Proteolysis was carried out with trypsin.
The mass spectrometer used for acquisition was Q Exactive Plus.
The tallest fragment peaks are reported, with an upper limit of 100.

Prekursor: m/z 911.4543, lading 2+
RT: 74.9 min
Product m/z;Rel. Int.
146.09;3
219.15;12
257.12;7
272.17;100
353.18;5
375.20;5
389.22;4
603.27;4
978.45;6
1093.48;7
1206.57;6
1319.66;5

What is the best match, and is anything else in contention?
FVQQLLDLFDSEDPR
Probability correct: 99%
Competing matches: none

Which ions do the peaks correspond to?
{"y2": 272.17, "y5": 603.27, "y8": 978.45, "y9": 1093.48, "y10": 1206.57, "y11": 1319.66, "b3": 375.20, "a2": 219.15, "int. QQ": 257.12}

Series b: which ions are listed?
b3.

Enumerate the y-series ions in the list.
y2, y5, y8, y9, y10 and y11.